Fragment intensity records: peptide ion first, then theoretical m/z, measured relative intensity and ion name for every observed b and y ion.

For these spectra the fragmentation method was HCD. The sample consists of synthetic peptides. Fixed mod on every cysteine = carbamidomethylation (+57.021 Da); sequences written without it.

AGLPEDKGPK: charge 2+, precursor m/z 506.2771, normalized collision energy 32
129.066	2	b_2
147.113	1	y_1
242.150	7	b_3
244.166	2	y_2
301.187	5	y_3
339.203	1	b_4
385.706	100	y_7²⁺
429.282	10	y_4
442.248	7	y_8²⁺
470.759	3	y_9²⁺
544.309	7	y_5
583.272	1	b_6
673.352	9	y_6
711.367	1	b_7
768.389	1	b_8
770.404	83	y_7
883.488	1	y_8
940.510	1	y_9

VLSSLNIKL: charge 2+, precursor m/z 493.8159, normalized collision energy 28
132.102	2	y_1
213.160	27	b_2
260.197	9	y_2
300.192	3	b_3
300.708	1	y_5²⁺
373.281	2	y_3
387.224	1	b_4
387.740	1	y_7²⁺
444.282	2	y_8²⁺
487.324	3	y_4
500.308	1	b_5
600.408	4	y_5
614.351	1	b_6
687.440	9	y_6
727.435	1	b_7
774.472	100	y_7
855.530	1	b_8
887.556	16	y_8

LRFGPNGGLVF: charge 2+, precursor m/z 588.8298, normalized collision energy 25
166.086	23	y_1
265.155	27	y_2
270.192	5	b_2
371.703	1	b_7²⁺
378.239	1	y_3
400.214	10	b_8²⁺
417.261	1	b_3
435.260	1	y_4
456.756	36	b_9²⁺
474.282	2	b_4
506.290	33	b_10²⁺
685.378	5	b_6
703.377	1	y_7
742.399	3	b_7
760.399	1	y_8
799.421	22	b_8
907.467	3	y_9
912.505	100	b_9
1011.573	28	b_10
1063.568	1	y_10

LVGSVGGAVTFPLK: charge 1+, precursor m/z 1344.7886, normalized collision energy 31
147.113	18	y_1
213.160	13	b_2
260.197	8	y_2
357.250	100	y_3
456.282	11	b_5
504.318	51	y_4
570.325	10	b_7
605.366	54	y_5
641.362	32	b_8
704.434	16	y_6
740.430	8	b_9
832.493	9	y_8
889.514	25	y_9
988.546	8	b_11
1132.636	10	y_12

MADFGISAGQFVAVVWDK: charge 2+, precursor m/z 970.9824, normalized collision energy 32
147.113	23	y_1
203.085	19	b_2
262.140	30	y_2
318.112	100	b_3
448.219	78	y_3
465.180	13	b_4
522.202	35	b_5
547.287	81	y_4
635.286	18	b_6
646.356	21	y_5
717.393	48	y_6
816.461	17	y_7
963.530	25	y_8
1148.610	56	y_10
1219.647	33	y_11
1306.679	91	y_12
1419.763	11	y_13
1476.785	23	y_14

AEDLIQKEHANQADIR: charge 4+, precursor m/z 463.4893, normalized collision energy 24
175.119	2	y_1
201.087	20	b_2
237.637	1	y_4²⁺
288.203	55	y_2
301.666	1	y_5²⁺
316.114	4	b_3
355.517	1	b_9³⁺
358.688	1	y_6²⁺
394.206	1	y_7²⁺
403.230	19	y_3
417.211	4	b_11³⁺
429.198	3	b_4
437.225	2	y_11³⁺
459.897	3	b_12³⁺
464.243	4	b_8²⁺
474.267	9	y_4
474.920	7	y_12³⁺
483.576	1	b_13³⁺
512.615	9	y_13³⁺
521.918	3	b_14³⁺
527.257	2	y_9²⁺
532.772	4	b_9²⁺
542.282	1	b_5
550.957	100	y_14³⁺
568.291	3	b_10²⁺
591.305	7	y_10²⁺
593.971	59	y_15³⁺
602.326	6	y_5
625.312	8	b_11²⁺
655.334	12	y_11²⁺
689.341	10	b_12²⁺
711.876	9	y_12²⁺
716.369	3	y_6
724.860	1	b_13²⁺
768.418	1	y_13²⁺
787.406	2	y_7
1053.507	1	y_9
1135.574	1	b_10

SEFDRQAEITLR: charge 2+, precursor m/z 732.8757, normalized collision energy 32
175.119	100	y_1
217.082	29	b_2
288.203	18	y_2
389.251	19	y_3
493.791	70	y_8²⁺
502.335	22	y_4
624.838	55	y_10²⁺
631.377	16	y_5
702.414	16	y_6
830.473	36	y_7
963.417	40	b_8
1177.548	24	b_10